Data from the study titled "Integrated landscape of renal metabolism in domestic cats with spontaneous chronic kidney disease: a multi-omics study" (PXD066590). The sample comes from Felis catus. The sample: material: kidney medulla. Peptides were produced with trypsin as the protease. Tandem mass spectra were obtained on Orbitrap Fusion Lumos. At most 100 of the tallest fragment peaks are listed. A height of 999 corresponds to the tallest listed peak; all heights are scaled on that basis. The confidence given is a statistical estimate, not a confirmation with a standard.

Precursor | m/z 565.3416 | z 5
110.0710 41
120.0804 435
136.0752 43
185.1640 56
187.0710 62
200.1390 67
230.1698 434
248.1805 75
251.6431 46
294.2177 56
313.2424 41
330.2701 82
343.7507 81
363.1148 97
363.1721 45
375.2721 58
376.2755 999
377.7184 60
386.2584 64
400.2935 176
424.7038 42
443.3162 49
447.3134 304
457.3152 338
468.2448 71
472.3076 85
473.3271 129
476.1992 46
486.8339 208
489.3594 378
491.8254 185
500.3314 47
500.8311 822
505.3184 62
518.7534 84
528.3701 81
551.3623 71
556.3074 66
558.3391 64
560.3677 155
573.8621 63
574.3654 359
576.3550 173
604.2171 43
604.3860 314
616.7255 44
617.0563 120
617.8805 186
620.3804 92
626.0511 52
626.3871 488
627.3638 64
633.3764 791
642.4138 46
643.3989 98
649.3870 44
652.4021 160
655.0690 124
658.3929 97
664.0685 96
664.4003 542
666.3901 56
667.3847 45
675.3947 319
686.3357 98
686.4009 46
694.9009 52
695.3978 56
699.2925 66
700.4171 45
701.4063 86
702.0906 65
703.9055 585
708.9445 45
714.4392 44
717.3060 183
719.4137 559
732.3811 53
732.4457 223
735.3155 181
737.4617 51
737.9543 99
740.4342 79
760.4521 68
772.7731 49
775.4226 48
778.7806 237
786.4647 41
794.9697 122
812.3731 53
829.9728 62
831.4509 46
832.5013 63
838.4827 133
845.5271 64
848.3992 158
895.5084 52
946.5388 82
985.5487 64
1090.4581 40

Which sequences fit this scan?
[+229.1629]-K[+229.1629]VLNSFSDGLK[+229.1629]NIDDLK[+229.1629]
Confidence: 99%

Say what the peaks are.
- 376.2755: y1
- 489.3594: y2
- 604.3860: y3
- 719.4137: y4
- 832.5013: y5
- 946.5388: y6
- 652.4021: y7(2+)
- 708.9445: y8(2+)
- 737.4617: y9(2+)
- 794.9697: y10(2+)
- 838.4827: y11(2+)
- 294.2177: b1(2+)
- 343.7507: b2(2+)
- 400.2935: b3(2+)
- 457.3152: b4(2+)
- 500.8311: b5(2+)
- 574.3654: b6(2+)
- 617.8805: b7(2+)
- 675.3947: b8(2+)
- 703.9055: b9(2+)
- 760.4521: b10(2+)
- 626.3871: b11(3+)
- 664.4003: b12(3+)
- 702.0906: b13(3+)
- 740.4342: b14(3+)
- 778.7806: b15(3+)
- 701.4063: y4-H2O
- 643.3989: y7-H2O(2+)
- 829.9728: y11-NH3(2+)
- 491.8254: b5-H2O(2+)
- 666.3901: b8-H2O(2+)
- 694.9009: b9-H2O(2+)
- 695.3978: b9-NH3(2+)
- 472.3076: int. K[+229.1629]N
- 528.3701: int. GLK[+229.1629]
- 642.4138: int. GLK[+229.1629]N
- 700.4171: int. K[+229.1629]NID
- 120.0804: Imm-F
- 230.1698: intact tag

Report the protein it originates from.
Hemoglobin subunit beta-A/B (HBB, P07412), residues 66 to 82; it is shared, with other genes numbering 1.